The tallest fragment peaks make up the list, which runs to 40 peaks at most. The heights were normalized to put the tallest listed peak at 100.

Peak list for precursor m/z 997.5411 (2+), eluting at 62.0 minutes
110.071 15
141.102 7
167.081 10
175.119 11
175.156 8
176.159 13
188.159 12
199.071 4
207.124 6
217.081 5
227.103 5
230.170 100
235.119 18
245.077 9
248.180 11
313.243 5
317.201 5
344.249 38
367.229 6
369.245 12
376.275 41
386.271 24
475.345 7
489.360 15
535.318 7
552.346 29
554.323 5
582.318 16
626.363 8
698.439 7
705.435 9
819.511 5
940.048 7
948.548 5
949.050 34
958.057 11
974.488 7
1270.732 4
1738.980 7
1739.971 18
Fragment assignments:
  376.275 y1 +K[TMT6plex]
  489.360 y2 +L
  705.435 y4 +SE
  386.271 b1 +[TMT6plex]-R
  552.346 b3-H3PO4
  948.548 parent-H3PO4++
  230.170 intact tag
Rank 1: [TMT6plex]-RPS[Phospho]PLSENVSELK[TMT6plex] (80%) or [TMT6plex]-RPSPLS[Phospho]ENVSELK[TMT6plex] (10%)
Protein: Cell division cycle-associated protein 3 (CDCA3, Q99618); Location: 220-232; Observed mass: 1993.068 Da

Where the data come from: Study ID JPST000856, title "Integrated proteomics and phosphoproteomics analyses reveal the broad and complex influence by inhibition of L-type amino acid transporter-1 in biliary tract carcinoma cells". Biological source: Homo sapiens. The sample: strain: KKU-100; material: biliary tract cancer cells; extract: IMAC phosphopeptide enrichment. Protein cleavage by trypsin. Instrument = Q Exactive.